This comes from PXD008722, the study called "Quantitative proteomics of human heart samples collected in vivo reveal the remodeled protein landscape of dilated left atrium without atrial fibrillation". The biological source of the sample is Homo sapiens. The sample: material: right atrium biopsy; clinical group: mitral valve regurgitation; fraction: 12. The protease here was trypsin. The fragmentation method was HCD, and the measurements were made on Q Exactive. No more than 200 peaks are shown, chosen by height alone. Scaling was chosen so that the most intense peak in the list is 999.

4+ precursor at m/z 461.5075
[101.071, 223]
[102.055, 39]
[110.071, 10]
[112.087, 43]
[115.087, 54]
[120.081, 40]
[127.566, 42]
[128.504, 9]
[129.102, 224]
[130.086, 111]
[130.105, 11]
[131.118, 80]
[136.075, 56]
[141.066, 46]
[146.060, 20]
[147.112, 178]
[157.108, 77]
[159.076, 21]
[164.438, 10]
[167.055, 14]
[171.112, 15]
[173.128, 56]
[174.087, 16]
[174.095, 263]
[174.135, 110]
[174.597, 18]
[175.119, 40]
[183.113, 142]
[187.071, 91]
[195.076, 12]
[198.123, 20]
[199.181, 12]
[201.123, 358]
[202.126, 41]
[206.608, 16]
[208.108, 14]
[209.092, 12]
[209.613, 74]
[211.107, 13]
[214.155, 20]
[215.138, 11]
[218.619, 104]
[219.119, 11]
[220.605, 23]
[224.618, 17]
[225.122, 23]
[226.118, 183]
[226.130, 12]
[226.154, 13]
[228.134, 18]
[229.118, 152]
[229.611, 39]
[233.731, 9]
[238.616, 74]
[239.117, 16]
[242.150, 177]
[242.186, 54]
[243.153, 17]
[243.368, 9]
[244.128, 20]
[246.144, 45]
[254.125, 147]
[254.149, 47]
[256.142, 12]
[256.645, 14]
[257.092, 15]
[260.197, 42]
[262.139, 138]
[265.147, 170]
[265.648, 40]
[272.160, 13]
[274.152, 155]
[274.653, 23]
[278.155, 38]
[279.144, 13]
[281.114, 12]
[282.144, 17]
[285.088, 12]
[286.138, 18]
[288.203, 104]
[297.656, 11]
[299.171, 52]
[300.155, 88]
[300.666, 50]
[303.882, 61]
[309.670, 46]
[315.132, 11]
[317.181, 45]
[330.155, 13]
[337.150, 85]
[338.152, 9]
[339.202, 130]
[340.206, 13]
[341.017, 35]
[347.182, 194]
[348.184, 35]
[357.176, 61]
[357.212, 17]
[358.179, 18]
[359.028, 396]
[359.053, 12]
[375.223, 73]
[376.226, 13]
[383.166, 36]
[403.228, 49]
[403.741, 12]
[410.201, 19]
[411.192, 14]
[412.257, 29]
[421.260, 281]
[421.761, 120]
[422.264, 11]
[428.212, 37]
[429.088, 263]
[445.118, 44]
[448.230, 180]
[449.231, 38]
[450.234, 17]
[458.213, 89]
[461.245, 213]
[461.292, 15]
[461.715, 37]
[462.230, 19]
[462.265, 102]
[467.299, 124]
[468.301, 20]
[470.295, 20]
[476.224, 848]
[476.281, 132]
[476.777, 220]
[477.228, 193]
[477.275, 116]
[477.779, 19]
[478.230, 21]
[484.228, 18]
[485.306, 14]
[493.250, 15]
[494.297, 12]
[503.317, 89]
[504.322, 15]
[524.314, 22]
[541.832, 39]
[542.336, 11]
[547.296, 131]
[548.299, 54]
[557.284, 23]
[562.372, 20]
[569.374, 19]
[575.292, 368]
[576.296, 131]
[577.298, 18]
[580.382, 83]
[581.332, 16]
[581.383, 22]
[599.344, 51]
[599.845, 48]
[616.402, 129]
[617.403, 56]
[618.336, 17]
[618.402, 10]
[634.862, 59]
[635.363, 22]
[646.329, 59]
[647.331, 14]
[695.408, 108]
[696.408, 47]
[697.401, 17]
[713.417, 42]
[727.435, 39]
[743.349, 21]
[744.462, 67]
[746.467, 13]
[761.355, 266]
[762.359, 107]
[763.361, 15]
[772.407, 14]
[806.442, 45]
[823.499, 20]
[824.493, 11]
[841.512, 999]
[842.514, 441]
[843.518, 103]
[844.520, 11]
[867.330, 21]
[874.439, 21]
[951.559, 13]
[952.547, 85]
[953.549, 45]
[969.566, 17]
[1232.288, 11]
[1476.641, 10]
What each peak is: {"147.112": "y1", "262.139": "y2", "375.223": "y3", "503.317": "y4", "616.402": "y5", "744.462": "y6", "841.512": "y7", "421.260": "y7^2", "969.566": "y8", "541.832": "y9^2", "599.344": "y10^2", "634.862": "y11^2", "347.182": "b2", "174.095": "b2^2", "476.224": "b3", "238.616": "b3^2", "575.292": "b4", "646.329": "b5", "761.355": "b6", "874.439": "b7", "129.102": "y1-H2O", "130.086": "y1-NH3", "244.128": "y2-H2O", "357.212": "y3-H2O", "485.306": "y4-H2O", "727.435": "y6-NH3", "823.499": "y7-H2O", "412.257": "y7-H2O^2", "951.559": "y8-H2O", "952.547": "y8-NH3", "476.281": "y8-H2O^2", "476.777": "y8-NH3^2", "330.155": "b2-NH3", "458.213": "b3-H2O", "229.611": "b3-H2O^2", "557.284": "b4-H2O", "279.144": "b4-H2O^2", "743.349": "b6-H2O", "448.230": "a3", "547.296": "a4", "618.336": "a5", "159.076": "internal AD-CO", "171.112": "internal VA", "187.071": "internal AD", "198.123": "internal QP-CO", "201.123": "internal EV-CO", "211.107": "internal EV-H2O", "214.155": "internal LQ-CO", "226.118": "internal QP", "229.118": "internal EV", "242.150": "internal LQ", "242.186": "internal LK", "282.144": "internal EVA-H2O", "286.138": "internal VAD", "300.155": "internal EVA", "339.202": "internal LQP", "357.176": "internal DLQ", "428.212": "internal ADLQ", "467.299": "internal PQLK", "470.295": "internal LKID", "580.382": "internal PQLKI", "695.408": "internal PQLKID", "101.071": "imm(Q)", "102.055": "imm(E)", "112.087": "imm(R-NH3)", "130.105": "y1-H2O+i", "174.597": "b2^2+i", "202.126": "internal EV-CO+i", "239.117": "b3^2+i", "243.153": "internal LQ+i", "340.206": "internal LQP+i", "348.184": "b2+i", "358.179": "internal DLQ+i", "376.226": "y3+i", "421.761": "y7^2+i", "422.264": "y7^2+2i", "449.231": "a3+i", "450.234": "a3+2i", "468.301": "internal PQLK+i", "477.228": "b3+i", "477.275": "y8-NH3^2+i", "477.779": "y8-NH3^2+2i", "478.230": "b3+2i", "504.322": "y4+i", "542.336": "y9^2+i", "548.299": "a4+i", "576.296": "b4+i", "577.298": "b4+2i", "581.383": "internal PQLKI+i", "599.845": "y10^2+i", "617.403": "y5+i", "618.402": "y5+2i", "635.363": "y11^2+i", "647.331": "b5+i", "696.408": "internal PQLKID+i", "762.359": "b6+i", "763.361": "b6+2i", "842.514": "y7+i", "843.518": "y7+2i", "844.520": "y7+3i", "953.549": "y8-NH3+i"}
Best match: RW[+3.9949]EVADLQPQLKIDK, probability 90%
Modifications: oxidation to kynurenine on W2 | Calculated mass: 1841.9999 Da | Mass error: +0.5 ppm | Cleavages seen: 13 of 14 | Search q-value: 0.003 | Protein: Cytochrome b-c1 complex subunit 2, mitochondrial (UQCRC2, P22695) | Protein positions: 148-162 | Species: Homo sapiens | Measured neutral mass: 1842.001 Da | Order not fixed by the main ion series: R1-W2